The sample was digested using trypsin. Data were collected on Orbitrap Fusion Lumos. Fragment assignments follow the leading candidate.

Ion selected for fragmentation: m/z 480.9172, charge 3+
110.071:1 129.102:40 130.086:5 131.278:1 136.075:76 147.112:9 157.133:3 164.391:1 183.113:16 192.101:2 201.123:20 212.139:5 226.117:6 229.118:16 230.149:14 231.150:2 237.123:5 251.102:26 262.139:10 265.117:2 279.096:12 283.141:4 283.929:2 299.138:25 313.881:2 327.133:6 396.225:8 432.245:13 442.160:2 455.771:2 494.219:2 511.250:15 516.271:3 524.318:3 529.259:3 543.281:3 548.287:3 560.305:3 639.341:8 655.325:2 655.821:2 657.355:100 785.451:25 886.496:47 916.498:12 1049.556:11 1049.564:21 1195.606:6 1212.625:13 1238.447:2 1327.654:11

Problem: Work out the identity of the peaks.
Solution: 147.11 = y1+ +K | 262.14 = y2+ +D | 432.25 = y4+ +GL | 560.31 = y5+ +Q | 657.36 = y6+ +P | 785.45 = y7+ +K | 886.50 = y8+ +T | 1049.56 = y9+ +Y | 1212.63 = y10+ +Y | 1327.65 = y11+ +D | 229.12 = b2+ +LD | 129.10 = y1-H2O+ | 130.09 = y1-NH3+ | 543.28 = y5-NH3+ | 639.34 = y6-H2O+ | 1195.61 = y10-NH3+ | 655.33 = y11-H2O++ | 655.82 = y11-NH3++ | 201.12 = a2+ | 212.14 = int. TK-H2O | 226.12 = int. PQ | 230.15 = int. TK | 237.12 = int. YT-CO | 251.10 = int. DY-CO | 265.12 = int. YT | 279.10 = int. DY | 283.14 = int. PQG | 299.14 = int. YY-CO | 327.13 = int. YY | 396.23 = int. PQGL | 442.16 = int. DYY | 511.25 = int. PQGLD | 136.08 = Imm-Y

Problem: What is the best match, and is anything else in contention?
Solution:
  LDYYTKPQGLDK (almost certain)

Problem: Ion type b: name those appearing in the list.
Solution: b2.

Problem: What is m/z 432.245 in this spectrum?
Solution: Ion y4+ is the peak at m/z 432.245: the last 4 residues (GLDK), charge 1+.

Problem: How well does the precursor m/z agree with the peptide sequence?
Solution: From the calculated m/z, 480.9172, an error of +0.1 ppm follows.